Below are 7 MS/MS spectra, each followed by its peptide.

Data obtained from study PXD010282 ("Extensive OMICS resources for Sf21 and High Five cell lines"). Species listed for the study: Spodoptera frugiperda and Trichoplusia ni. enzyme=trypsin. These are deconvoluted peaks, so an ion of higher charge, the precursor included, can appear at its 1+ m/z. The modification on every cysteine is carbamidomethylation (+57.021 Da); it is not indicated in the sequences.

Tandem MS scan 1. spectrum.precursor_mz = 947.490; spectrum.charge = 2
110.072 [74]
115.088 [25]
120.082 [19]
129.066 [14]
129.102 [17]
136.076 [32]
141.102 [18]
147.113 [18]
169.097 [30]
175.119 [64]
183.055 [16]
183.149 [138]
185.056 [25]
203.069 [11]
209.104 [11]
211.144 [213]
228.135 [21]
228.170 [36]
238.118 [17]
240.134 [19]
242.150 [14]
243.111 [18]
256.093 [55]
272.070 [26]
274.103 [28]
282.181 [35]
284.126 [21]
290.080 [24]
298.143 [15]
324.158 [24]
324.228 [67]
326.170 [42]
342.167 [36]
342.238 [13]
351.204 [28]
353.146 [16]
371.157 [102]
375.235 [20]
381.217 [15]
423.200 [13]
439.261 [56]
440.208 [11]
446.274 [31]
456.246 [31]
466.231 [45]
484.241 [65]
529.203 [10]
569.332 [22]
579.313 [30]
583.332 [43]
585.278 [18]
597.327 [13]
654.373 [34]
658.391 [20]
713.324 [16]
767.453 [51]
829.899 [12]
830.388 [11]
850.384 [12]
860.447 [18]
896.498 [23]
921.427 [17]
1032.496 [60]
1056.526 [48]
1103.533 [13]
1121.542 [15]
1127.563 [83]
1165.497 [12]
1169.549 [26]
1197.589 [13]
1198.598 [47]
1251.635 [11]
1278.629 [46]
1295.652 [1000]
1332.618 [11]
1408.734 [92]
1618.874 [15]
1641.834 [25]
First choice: DSAPLLPAACELAHATVR as its M+2 isotope
Certainty: 0.99
Molecular formula: C81H134N24O26S | Cleavages seen: 15 of 17 | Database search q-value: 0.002 | Measured neutral mass: 1892.965 Da (M+2 peak)
What each peak is: H immonium 110.072 | int(AP-CO) 141.102 | int(AP) 169.097 | y1 175.119 | int(PL-CO) 183.149 | b2-H2O 185.056 | b2 203.069 | int(AH) 209.104 | int(PL) 211.144 | int(PAA) 240.134 | b3-H2O 256.093 | int(CE-H2O) 272.070 | b3 274.103 | int(APL) 282.181 | int(CE) 290.080 | int(PLL) 324.228 | b4-H2O 353.146 | b4 371.157 | y3 375.235 | y4 446.274 | a5 456.246 | b5-H2O 466.231 | b5 484.241 | a6 569.332 | b6-H2O 579.313 | y5 583.332 | b6 597.327 | y6 654.373 | y7 767.453 | y8 896.498 | y9 1056.526 | y10 1127.563 | y11 1198.598 | y12-NH3 1278.629 | y12 1295.652 | y13 1408.734 | y15 1618.874

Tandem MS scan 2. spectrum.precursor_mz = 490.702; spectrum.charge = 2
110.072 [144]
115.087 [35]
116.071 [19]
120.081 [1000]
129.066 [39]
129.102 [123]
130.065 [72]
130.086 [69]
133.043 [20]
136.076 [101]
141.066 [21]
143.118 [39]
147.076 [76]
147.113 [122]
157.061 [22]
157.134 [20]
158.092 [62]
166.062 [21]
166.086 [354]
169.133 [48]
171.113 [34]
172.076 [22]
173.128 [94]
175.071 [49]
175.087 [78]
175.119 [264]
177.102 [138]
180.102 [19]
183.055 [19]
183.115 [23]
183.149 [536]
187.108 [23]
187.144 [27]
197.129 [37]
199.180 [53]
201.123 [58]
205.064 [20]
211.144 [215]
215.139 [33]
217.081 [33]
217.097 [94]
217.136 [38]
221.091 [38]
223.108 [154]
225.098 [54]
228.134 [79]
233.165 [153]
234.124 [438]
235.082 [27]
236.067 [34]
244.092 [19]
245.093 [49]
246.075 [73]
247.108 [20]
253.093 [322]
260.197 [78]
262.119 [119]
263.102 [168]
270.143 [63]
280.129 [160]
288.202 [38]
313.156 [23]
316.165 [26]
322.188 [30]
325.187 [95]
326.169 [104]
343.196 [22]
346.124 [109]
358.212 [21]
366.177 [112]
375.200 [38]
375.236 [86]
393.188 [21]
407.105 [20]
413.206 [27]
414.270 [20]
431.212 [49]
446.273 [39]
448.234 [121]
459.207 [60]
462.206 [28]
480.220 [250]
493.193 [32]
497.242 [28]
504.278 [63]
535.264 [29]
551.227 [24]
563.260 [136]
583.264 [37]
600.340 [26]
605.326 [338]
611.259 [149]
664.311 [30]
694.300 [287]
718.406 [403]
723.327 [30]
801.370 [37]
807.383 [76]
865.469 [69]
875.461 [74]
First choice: DHINMM(ox)GF
Certainty: 0.95
Molecular formula: C41H61N11O13S2 | Cleavages seen: 6 of 7 | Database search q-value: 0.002 | Measured neutral mass: 979.389 Da
What each peak is: H immonium 110.072 | F immonium 120.081 | y1 166.086 | y2 223.108 | a2 225.098 | b2-H2O 235.082 | b2 253.093 | b3 366.177 | b4-H2O 462.206 | b4 480.220 | y5-CH4SO 551.227 | a5 583.264 | b5 611.259 | y6-CH4SO 664.311 | b6-CH4SO 694.300 | y7-CH4SO 801.370

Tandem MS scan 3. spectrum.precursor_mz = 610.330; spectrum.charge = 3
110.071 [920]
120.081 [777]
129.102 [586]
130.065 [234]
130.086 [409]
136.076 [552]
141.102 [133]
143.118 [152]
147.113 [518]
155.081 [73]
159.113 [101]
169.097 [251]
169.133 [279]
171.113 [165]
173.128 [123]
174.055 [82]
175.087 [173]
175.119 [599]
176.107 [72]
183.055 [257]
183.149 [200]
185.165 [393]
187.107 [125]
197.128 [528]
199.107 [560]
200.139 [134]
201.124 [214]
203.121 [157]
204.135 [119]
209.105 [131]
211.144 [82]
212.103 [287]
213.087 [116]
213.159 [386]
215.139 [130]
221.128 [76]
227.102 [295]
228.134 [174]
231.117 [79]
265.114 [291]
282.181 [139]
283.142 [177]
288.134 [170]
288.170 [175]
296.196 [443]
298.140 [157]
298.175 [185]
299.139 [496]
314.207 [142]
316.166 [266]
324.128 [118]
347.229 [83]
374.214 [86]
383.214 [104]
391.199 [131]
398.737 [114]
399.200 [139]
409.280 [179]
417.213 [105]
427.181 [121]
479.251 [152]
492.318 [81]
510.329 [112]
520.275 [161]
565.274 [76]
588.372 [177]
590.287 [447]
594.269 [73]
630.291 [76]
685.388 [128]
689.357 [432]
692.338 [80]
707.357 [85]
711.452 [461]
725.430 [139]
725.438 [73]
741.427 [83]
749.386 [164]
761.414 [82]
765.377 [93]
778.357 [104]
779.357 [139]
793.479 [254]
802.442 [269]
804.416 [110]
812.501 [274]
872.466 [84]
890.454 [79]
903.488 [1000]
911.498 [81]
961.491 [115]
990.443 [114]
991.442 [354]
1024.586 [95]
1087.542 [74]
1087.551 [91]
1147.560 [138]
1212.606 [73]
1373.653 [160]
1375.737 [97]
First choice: LGPNAHDVIDAHLQSIK as its M+1 isotope
Certainty: 0.90
Molecular formula: C80H130N24O25 | Cleavages seen: 9 of 16 | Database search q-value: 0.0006 | Measured neutral mass: 1827.968 Da (M+1 peak)
What each peak is: H immonium 110.071 | y1-H2O 129.102 | y1-NH3 130.086 | a2 143.118 | y1 147.113 | b2 171.113 | y3 347.229 | y7++ 398.737 | y5 588.372 | y6 725.430 | y8 911.498 | y9 1024.586 | y12 1375.737

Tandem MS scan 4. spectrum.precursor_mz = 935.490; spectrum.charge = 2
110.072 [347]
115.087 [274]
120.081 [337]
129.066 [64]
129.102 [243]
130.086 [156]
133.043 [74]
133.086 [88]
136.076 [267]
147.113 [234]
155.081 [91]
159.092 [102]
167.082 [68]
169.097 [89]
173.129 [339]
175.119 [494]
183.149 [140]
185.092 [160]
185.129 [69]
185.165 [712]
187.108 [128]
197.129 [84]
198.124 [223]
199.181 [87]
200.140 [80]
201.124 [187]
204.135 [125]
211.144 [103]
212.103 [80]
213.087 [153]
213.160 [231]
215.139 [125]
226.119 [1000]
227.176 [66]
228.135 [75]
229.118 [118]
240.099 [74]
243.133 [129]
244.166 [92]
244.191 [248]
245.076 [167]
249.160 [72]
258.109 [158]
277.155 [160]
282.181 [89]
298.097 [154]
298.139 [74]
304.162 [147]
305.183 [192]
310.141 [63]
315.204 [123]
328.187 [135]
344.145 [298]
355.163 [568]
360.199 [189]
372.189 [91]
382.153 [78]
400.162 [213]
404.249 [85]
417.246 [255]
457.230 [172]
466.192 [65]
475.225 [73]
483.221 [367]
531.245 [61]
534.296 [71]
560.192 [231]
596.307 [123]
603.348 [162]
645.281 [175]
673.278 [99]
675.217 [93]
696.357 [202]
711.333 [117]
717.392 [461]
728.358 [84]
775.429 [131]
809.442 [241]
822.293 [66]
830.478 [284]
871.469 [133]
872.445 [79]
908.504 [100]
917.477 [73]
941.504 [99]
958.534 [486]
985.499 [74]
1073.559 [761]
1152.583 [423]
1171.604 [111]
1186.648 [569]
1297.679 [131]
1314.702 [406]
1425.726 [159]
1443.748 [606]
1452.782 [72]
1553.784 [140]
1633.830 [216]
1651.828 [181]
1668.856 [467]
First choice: SIPQEQLDQINSVLER as its M+1 isotope
Certainty: 0.99
Molecular formula: C79H133N23O29 | Cleavages seen: 12 of 15 | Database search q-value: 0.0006 | Measured neutral mass: 1868.965 Da (M+1 peak)
What each peak is: a2 173.129 | y1 175.119 | b2 201.124 | y2 304.162 | int(PQE) 355.163 | y3 417.246 | int(PQEQ) 483.221 | int(PQEQL) 596.307 | y5 603.348 | int(PQEQLD) 711.333 | y6 717.392 | y7 830.478 | y8-NH3 941.504 | y8 958.534 | y9 1073.559 | b10 1152.583 | y10 1186.648 | y11-NH3 1297.679 | y11 1314.702 | y12-H2O 1425.726 | y12 1443.748 | y13-H2O 1553.784 | y14-NH3 1651.828 | y14 1668.856

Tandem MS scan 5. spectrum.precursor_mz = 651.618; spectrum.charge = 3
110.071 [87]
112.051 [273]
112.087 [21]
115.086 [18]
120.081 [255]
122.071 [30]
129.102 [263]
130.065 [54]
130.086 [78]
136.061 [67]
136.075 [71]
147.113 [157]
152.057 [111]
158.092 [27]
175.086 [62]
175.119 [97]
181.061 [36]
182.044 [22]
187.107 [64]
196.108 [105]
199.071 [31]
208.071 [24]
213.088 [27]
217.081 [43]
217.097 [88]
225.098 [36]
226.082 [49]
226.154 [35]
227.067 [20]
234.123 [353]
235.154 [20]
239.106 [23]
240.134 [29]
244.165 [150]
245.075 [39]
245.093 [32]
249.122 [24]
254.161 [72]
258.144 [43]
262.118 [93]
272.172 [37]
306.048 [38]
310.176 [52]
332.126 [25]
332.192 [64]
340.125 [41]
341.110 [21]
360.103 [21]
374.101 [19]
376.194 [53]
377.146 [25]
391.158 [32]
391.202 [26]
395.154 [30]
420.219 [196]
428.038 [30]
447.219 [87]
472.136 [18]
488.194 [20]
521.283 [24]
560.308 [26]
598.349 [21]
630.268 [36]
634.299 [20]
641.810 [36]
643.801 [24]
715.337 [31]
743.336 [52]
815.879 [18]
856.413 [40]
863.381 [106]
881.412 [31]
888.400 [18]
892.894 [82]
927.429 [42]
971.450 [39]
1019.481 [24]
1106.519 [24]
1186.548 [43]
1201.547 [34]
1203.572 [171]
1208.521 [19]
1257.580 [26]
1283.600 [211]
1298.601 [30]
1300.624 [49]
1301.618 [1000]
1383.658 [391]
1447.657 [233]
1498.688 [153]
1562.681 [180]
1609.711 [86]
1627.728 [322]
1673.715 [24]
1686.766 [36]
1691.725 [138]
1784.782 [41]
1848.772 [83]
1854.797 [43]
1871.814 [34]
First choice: NFEDM(ox)PPSRPGSSDTSGR
Certainty: 0.99
Molecular formula: C78H121N25O32S | Cleavages seen: 10 of 17 | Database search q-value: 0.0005 | Measured neutral mass: 1951.832 Da
What each peak is: R-NH3 immonium 112.087 | F immonium 120.081 | y1-NH3 158.092 | y1 175.119 | a2 234.123 | b2-NH3 245.093 | b2 262.118 | b3 391.158 | y4 420.219 | y13-H2O++ 641.810 | y9 863.381 | y10 1019.481 | y11 1106.519 | y12-NH3 1186.548 | y12 1203.572 | y13-NH3 1283.600 | y13 1300.624 | y14-CH4SO 1383.658 | y14 1447.657 | y15-CH4SO 1498.688 | y15 1562.681 | y16-CH4SO 1627.728 | y16-H2O 1673.715 | y16 1691.725

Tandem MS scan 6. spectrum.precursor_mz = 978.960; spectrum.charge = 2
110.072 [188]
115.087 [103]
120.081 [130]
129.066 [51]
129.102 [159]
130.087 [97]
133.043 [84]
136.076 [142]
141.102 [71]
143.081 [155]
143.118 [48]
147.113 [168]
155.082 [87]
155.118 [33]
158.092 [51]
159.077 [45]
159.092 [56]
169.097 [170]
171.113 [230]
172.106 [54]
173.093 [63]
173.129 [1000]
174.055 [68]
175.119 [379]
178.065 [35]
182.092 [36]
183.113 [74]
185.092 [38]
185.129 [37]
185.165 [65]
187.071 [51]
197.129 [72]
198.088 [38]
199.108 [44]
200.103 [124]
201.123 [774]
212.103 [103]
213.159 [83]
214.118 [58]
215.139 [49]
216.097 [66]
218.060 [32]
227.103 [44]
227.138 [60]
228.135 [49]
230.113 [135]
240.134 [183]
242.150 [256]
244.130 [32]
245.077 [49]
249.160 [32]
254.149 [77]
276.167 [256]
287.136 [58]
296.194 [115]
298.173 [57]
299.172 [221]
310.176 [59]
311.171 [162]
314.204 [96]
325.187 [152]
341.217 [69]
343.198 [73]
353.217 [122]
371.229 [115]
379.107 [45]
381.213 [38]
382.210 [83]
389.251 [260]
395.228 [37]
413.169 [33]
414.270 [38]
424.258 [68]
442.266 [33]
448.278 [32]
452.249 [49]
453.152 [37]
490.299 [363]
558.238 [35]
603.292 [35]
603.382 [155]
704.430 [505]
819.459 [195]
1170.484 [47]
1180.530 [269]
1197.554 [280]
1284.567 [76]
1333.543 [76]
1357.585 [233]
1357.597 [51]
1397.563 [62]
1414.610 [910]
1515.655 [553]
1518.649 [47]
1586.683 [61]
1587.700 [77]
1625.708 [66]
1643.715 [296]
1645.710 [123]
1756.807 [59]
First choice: TVLGATGCW(diox)CDTLTLTR
Certainty: 0.90
Molecular formula: C81H133N23O29S2 | Cleavages seen: 14 of 16 | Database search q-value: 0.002 | Measured neutral mass: 1955.905 Da
What each peak is: int(GA) 129.066 | C(cam) immonium 133.043 | int(LG-CO) 143.118 | int(AT-H2O) 155.082 | y1-NH3 158.092 | int(TG) 159.077 | W immonium 159.092 | int(LG) 171.113 | int(AT) 173.093 | a2 173.129 | y1 175.119 | b2-H2O 183.113 | int(VL-CO) 185.165 | int(TL-H2O) 197.129 | b2 201.123 | int(GAT-H2O) 212.103 | int(VL) 213.159 | int(TL) 215.139 | int(GC) 218.060 | int(GAT) 230.113 | int(LGA) 242.150 | y2 276.167 | int(GATG) 287.136 | b3-H2O 296.194 | b3 314.204 | int(VLGA) 341.217 | int(LGAT) 343.198 | b4-H2O 353.217 | b4 371.229 | int(CW(diox)) 379.107 | y3 389.251 | a5 414.270 | b5-H2O 424.258 | b5 442.266 | y4 490.299 | y5 603.382 | y6 704.430 | y7 819.459 | y9-NH3 1180.530 | y9 1197.554 | y10 1357.585 | y11 1414.610 | y12 1515.655 | y13 1586.683 | y13 M+1 1587.700 | y14-H2O 1625.708 | y14 1643.715 | y15 1756.807

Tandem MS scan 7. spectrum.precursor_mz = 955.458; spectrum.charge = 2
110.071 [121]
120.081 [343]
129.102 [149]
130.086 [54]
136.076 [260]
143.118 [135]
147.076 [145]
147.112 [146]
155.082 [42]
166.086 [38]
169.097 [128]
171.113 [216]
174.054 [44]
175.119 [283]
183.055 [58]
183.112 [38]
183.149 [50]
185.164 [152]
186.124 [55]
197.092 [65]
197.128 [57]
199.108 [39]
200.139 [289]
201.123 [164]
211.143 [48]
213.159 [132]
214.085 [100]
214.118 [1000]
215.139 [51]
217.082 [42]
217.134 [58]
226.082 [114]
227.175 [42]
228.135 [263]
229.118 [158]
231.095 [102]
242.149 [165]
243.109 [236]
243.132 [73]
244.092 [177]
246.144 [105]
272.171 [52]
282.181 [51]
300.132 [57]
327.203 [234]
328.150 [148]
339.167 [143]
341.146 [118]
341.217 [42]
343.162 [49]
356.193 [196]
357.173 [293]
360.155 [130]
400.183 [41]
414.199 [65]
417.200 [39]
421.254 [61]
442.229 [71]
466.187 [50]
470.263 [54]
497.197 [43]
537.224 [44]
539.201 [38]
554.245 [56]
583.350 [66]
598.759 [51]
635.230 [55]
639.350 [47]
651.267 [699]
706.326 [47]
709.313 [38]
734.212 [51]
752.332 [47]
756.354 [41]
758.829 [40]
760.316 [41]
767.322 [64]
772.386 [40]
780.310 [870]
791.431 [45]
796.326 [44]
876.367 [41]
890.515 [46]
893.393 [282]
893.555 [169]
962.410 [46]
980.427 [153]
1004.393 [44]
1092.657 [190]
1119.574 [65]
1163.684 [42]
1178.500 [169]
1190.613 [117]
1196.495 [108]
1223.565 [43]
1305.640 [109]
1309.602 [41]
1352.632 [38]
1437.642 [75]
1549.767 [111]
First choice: VNIDANELSSELQNLVAG plus an aluminium ion in place of three protons (+23.958 Da), site not determined
Certainty: 0.90
Measured neutral mass: 1908.901 Da
What each peak is: y2 147.076 | a2 186.124 | b2-NH3 197.092 | b2 214.118 | y3-H2O 228.135 | y3 246.144 | b3 327.203 | y4-H2O 341.217 | int(LQN) 356.193 | int(ELSS) 417.200 | b4 466.187 | b5 537.224 | b6 651.267 | b7 780.310 | b8-NH3 876.367 | b8 893.393 | b9-H2O 962.410 | b9 980.427 | b11-H2O 1178.500 | b11 1196.495 | b13 1437.642